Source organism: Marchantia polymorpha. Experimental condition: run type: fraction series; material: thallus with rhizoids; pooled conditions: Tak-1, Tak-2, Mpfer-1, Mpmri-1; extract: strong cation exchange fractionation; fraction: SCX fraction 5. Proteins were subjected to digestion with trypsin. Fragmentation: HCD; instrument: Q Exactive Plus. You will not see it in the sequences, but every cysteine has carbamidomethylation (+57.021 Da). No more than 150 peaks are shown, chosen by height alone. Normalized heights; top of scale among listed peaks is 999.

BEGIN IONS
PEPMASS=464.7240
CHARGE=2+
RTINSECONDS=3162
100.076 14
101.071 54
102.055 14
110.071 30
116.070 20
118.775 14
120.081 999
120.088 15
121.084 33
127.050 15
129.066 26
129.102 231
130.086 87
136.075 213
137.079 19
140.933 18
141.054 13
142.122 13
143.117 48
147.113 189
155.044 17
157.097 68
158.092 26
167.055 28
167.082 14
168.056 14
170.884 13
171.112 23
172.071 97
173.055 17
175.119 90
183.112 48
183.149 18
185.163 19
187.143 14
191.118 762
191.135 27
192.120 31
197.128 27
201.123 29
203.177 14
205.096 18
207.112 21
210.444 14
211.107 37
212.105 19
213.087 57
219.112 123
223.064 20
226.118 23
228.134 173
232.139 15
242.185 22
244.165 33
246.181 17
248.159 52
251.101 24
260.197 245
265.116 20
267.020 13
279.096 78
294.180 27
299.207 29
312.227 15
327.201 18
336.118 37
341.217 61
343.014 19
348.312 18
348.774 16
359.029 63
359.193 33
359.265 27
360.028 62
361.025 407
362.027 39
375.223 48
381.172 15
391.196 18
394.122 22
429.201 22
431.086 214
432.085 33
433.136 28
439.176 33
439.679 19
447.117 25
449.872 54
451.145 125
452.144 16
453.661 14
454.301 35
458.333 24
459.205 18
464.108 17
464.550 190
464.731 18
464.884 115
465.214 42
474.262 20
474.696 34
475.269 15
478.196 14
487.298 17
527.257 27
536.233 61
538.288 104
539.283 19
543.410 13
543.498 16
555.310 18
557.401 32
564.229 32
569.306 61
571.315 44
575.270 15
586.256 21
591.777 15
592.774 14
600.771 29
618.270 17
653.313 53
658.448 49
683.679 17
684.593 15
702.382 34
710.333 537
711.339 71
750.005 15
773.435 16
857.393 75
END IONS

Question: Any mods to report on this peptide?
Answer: No, none.

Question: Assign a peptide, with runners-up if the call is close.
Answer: AFGDYDLK, near certain

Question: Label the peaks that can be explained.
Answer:
| m/z | ion |
|---|---|
| 120.081 | F immonium |
| 121.084 | F immonium isotope |
| 129.102 | y1-H2O |
| 130.086 | y1-NH3 |
| 136.075 | Y immonium |
| 137.079 | Y immonium isotope |
| 147.113 | y1 |
| 173.055 | internal GD |
| 191.118 | a2 |
| 192.120 | a2 isotope |
| 205.096 | internal FG |
| 219.112 | b2 |
| 242.185 | y2-H2O |
| 251.101 | internal DY-CO |
| 260.197 | y2 |
| 279.096 | internal DY |
| 336.118 | internal GDY |
| 375.223 | y3 |
| 394.122 | internal DYD |
| 429.201 | y7++ |
| 451.145 | internal GDYD |
| 452.144 | internal GDYD isotope |
| 538.288 | y4 |
| 653.313 | y5 |
| 710.333 | y6 |
| 711.339 | y6 isotope |

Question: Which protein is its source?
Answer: PPM-type phosphatase domain-containing protein (AXG93_3205s1010, A0A176WPC1), residues 198 to 205 (shared; other genes: 1).

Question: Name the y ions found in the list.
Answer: y1, y2, y3, y4, y5, y6 and y7.